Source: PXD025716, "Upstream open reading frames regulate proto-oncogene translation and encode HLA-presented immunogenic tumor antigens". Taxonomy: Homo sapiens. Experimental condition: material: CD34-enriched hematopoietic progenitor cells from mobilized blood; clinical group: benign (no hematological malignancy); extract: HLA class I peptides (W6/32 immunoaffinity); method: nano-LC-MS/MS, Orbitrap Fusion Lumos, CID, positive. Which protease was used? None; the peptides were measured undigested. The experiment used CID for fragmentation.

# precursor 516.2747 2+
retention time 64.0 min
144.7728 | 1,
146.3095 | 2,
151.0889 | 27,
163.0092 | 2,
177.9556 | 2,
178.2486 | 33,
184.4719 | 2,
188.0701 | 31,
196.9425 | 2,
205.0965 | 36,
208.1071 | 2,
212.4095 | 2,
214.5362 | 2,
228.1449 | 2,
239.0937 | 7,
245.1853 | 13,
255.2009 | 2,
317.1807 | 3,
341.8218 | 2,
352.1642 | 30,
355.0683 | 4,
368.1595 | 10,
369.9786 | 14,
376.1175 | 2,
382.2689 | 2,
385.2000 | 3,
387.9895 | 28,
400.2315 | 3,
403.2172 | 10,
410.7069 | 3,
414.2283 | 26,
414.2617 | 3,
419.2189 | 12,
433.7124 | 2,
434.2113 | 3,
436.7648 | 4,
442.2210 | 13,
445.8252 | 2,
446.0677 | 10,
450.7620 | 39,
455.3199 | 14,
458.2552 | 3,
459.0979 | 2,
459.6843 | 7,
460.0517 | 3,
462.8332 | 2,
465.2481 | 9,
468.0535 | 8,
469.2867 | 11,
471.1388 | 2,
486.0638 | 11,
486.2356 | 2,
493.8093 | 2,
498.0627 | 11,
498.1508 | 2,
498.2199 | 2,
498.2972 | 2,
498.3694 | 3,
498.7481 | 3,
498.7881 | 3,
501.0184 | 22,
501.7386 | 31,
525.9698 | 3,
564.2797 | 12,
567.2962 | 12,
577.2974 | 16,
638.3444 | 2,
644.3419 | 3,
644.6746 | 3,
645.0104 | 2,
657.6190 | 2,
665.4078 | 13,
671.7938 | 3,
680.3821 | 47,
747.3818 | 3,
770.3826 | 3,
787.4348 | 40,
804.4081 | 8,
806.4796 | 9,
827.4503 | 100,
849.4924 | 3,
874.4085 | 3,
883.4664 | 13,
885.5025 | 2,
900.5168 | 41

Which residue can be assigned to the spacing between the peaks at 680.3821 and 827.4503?
The difference is 147.0682, which corresponds to phenylalanine (F), residue mass 147.0684.

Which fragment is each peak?
205.0965  y1
228.1449  b2
352.1642  y2
414.2283  b8++
465.2481  y3
567.2962  b6
680.3821  b7
747.3818  y6
804.4081  y7
827.4503  b8

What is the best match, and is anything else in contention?
* RAGPGQLFW (confidence 99%)
Apparently also in the isolation window: KTSPYPIIL (2+), giving y2 245.1853, b3 317.1807, y4 455.3199, b5 577.2974, b7 787.4348, b8 900.5168